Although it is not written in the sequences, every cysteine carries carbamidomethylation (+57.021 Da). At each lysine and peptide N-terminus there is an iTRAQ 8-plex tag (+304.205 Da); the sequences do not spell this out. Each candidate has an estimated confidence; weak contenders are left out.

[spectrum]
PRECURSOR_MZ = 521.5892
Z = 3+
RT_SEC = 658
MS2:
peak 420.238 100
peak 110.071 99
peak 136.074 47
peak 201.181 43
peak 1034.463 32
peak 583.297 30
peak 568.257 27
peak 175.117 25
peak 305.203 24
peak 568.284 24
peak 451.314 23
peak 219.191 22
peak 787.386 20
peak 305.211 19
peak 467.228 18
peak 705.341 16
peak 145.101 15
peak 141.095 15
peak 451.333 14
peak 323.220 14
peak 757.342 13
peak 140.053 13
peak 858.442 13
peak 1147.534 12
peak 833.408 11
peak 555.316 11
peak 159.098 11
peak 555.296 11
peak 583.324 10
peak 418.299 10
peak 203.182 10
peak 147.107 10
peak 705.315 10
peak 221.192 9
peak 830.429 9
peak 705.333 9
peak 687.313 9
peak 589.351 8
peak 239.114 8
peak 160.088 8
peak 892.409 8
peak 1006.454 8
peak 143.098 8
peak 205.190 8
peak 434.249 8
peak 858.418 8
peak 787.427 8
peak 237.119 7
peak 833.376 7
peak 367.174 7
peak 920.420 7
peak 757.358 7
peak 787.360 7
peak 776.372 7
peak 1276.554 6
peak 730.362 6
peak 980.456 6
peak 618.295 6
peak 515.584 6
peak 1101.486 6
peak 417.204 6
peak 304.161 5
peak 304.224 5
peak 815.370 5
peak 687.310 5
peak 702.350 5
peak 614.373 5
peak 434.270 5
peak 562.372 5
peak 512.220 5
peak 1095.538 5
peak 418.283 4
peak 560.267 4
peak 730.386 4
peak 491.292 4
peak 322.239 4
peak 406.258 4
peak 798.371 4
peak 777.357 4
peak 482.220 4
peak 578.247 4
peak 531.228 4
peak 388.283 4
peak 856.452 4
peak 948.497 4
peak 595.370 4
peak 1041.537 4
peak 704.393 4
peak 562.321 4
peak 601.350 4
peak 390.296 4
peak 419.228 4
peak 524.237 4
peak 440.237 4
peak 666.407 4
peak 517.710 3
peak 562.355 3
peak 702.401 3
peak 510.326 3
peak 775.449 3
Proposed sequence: DYFGAHTYER (99%)
Chemical formula: C64[13C]7H99N18[15N]O21; Theoretical neutral mass: 1561.7468 Da; Mass error: -0.7 ppm; Intensity explained: 42%; Bonds covered: 9 of 9
Ion assignments:
420.238,b1
110.071,imm(H)
136.074,imm(Y)
583.297,b2
175.117,y1
568.284,y4
787.386,b4
305.211,intact tag
467.228,y3
555.316,a2
830.429,a5
705.333,y5
687.313,y5-H2O
858.418,b5
833.376,y7
776.372,y6
730.362,b3
980.456,y8
515.584,prec-H2O^3
417.204,y7^2
304.161,y2
815.370,y7-H2O
482.220,y8-NH3^2

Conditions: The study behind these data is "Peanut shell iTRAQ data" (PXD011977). This one is from Arachis hypogaea. Conditions of this sample: run type: fraction series; material: shell; extract: high-pH reversed-phase peptide fraction; itraq channels: mixed treatment conditions. Proteolytic enzyme: trypsin. Instrument used: TripleTOF 5600.